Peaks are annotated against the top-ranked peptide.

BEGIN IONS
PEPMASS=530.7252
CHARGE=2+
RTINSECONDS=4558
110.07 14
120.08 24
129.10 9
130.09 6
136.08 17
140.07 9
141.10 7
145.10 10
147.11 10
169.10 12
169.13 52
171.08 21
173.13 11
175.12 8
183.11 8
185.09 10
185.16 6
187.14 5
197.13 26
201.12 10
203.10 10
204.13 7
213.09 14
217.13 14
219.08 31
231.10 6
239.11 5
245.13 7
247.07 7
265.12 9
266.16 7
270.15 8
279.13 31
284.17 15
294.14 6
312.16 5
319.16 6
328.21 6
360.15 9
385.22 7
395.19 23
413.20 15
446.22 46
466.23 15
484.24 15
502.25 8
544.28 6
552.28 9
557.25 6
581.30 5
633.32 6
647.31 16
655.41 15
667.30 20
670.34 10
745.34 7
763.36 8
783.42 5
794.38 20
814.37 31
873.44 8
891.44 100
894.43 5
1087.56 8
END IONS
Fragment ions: 175.12 [y1+ +R] | 552.28 [y4+ +DYV] | 667.30 [y5+ +D] | 814.37 [y6+ +F] | 247.07 [b2+ +DM] | 219.08 [a2+] | 120.08 [immonium F] | 136.08 [immonium Y]
Suggested sequence: DMFDDYVR (confidence 95%)
PTMs: none
Formula: C46H65N11O16S
Calculated monoisotopic mass: 1059.4331 Da
Precursor error: +2.5 ppm
Share of listed intensity explained: 17%
Cleavages seen: 4 of 7
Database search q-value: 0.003
Observed mass: 1059.436 Da
Likely interfering peptide: ETVTAPVPFDFTHK/3 at m/z 530.27, with 147.11 [y1+] | 231.10 [b2+] | 385.22 [y3+] | 502.25 [b5+] | 647.31 [y5+] | 794.38 [y6+] | 891.44 [y7+] | 1087.56 [y9+]

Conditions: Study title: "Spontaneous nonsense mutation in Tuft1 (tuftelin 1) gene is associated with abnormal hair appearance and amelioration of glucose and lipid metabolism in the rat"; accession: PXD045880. This one is from Rattus norvegicus. The digestion used trypsin. Spectra were acquired by HCD fragmentation; the instrument was Orbitrap Exploris 480.